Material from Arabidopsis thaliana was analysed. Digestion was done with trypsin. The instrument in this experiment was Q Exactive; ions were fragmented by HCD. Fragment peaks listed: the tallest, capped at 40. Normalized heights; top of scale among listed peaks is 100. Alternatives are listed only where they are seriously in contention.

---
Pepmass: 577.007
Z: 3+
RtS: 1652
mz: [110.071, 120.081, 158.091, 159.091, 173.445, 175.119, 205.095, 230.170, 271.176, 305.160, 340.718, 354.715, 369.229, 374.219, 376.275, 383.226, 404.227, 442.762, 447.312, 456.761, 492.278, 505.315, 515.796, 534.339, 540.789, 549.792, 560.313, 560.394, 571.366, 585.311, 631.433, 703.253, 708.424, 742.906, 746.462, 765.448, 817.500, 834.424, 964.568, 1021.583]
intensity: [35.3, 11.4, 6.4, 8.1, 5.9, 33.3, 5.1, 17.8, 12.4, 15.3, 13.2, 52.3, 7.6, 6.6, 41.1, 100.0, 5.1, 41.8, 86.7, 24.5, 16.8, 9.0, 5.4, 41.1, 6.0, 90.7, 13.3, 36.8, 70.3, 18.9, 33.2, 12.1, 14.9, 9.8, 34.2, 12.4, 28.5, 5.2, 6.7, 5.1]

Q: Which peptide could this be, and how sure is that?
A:
#1 (tmt)-LLN(deam)HGFADAIAK(tmt) [95%]

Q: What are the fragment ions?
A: 110.07 imm. H; 120.08 imm. F; 205.10 internal GF; 230.17 cleaved tag; 354.72 b4++; 374.22 b5-H2O++; 376.28 y1; 383.23 b5++; 447.31 y2; 456.76 b6++; 492.28 b7++; 540.79 b8-H2O++; 549.79 b8++; 560.39 y3; 571.37 b3; 585.31 b9++; 631.43 y4; 708.42 b4; 746.46 y5; 765.45 b5; 817.50 y6; 964.57 y7; 1021.58 y8

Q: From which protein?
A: Triose phosphate/phosphate translocator TPT, chloroplastic (TPT, Q9ZSR7), residues 305 to 316; number of other genes with the same peptide: 3.

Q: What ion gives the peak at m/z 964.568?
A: m/z 964.568 represents y7, namely the last 7 residues (FADAIAK), charge 1+.